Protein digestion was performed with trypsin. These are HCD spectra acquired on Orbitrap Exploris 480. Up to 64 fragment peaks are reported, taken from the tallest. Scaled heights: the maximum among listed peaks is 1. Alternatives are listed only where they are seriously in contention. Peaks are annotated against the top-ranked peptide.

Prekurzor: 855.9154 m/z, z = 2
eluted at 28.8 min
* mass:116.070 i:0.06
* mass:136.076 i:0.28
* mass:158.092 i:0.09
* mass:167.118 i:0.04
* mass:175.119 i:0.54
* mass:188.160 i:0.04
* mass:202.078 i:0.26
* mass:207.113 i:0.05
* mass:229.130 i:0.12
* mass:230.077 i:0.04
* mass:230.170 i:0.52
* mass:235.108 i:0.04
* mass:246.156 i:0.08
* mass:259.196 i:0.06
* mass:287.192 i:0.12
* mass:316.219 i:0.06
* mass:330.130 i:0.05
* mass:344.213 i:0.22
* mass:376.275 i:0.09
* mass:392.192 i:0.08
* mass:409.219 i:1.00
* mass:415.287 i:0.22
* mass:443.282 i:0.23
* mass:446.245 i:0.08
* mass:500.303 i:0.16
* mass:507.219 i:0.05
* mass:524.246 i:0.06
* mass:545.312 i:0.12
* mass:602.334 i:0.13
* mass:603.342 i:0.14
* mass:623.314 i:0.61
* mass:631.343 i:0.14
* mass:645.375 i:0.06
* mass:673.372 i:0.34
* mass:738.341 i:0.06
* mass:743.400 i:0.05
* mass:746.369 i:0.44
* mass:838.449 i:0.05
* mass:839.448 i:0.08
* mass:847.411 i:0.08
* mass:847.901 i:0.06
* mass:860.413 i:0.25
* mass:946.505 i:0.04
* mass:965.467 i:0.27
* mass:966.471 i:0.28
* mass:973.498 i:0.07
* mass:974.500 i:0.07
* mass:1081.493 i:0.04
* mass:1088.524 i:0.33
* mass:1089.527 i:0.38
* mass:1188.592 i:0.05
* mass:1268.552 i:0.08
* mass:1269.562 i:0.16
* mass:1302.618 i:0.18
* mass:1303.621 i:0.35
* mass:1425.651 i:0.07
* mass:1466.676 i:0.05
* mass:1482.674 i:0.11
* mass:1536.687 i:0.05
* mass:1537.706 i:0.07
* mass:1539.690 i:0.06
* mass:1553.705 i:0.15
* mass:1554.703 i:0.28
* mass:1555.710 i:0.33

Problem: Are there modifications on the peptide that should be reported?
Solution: Yes, it is modified: a TMT 6/10/11-plex tag on the N-terminus.

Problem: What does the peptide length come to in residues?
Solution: A total of 14 residues.

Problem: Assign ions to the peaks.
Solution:
* 175.119 = y1
* 246.156 = y2
* 409.219 = y3
* 524.246 = y4
* 623.314 = y5
* 738.341 = y6
* 965.467 = y8
* 1268.552 = y11
* 287.192 = b1
* 344.213 = b2
* 443.282 = b3
* 500.303 = b4
* 631.343 = b5
* 746.369 = b6
* 860.413 = b7
* 973.498 = b8
* 1088.524 = b9
* 1302.618 = b11
* 158.092 = y1-NH3
* 229.130 = y2-NH3
* 392.192 = y3-NH3
* 507.219 = y4-NH3
* 259.196 = a1
* 316.219 = a2
* 415.287 = a3
* 847.411 = prec-NH3^2+
* 207.113 = internal YA-CO
* 230.077 = internal DN
* 235.108 = internal YA
* 330.130 = internal DVD
* 136.076 = immonium Y
* 230.170 = whole tag
* 966.471 = y8 iso1
* 974.500 = b8 iso1
* 1089.527 = b9 iso1

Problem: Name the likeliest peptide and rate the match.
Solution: [TMT6plex]-GGVGMDNIDVDYAR
Confidence: 99%

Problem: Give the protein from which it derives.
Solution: 3-phosphoglycerate dehydrogenase (EG352_22695, A0AAD0YWF2, Chryseobacterium indologenes), residues 71 to 84; the same sequence is also encoded elsewhere (other genes: 5).